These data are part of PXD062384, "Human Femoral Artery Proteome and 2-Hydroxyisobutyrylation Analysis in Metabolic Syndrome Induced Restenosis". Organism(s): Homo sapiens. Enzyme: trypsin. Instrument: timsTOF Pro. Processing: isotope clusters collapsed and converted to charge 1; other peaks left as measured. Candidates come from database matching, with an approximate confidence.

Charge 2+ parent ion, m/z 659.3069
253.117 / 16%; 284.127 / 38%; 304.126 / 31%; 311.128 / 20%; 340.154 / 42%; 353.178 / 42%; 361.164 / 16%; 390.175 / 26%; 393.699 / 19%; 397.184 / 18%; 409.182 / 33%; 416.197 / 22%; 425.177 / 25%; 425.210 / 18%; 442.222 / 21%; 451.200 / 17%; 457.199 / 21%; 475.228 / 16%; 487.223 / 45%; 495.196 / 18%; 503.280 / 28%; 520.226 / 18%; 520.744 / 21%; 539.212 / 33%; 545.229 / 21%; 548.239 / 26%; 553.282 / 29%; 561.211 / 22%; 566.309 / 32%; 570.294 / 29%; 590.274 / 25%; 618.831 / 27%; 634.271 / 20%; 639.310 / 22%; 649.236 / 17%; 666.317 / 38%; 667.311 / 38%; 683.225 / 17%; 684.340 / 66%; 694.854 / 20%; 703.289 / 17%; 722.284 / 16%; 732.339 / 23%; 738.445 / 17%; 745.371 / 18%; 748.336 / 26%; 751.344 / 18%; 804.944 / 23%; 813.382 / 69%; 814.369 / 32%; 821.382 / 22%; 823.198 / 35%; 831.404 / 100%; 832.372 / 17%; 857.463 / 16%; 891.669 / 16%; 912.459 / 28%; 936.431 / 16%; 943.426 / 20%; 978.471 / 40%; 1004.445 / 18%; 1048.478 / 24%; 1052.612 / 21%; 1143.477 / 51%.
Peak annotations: 253.117 = y2; 340.154 = y3; 487.223 = y4; 748.336 = y6; 570.294 = b5; 684.340 = b6; 831.404 = b7; 978.471 = b8; 353.178 = b3-H2O; 425.210 = b4-NH3; 666.317 = b6-H2O; 667.311 = b6-NH3; 813.382 = b7-H2O; 814.369 = b7-NH3; 1048.478 = b9-NH3
Top hit: EIQAQNFFSSF
Confidence in the match: 0.99
Chemical formula: C61H84N14O19 | Calculated mass: 1316.6037 Da | Precursor mass error: -3.4 ppm | Explained intensity: 36% | Backbone bonds with an ion: 5 of 10 | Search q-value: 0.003 | Protein match: N-acetyl-D-glucosamine kinase (NAGK, Q9UJ70) | Taxon: Homo sapiens | Neutral mass: 1316.599 Da | Residues whose order the peaks leave open: E1-Q5, S10-F11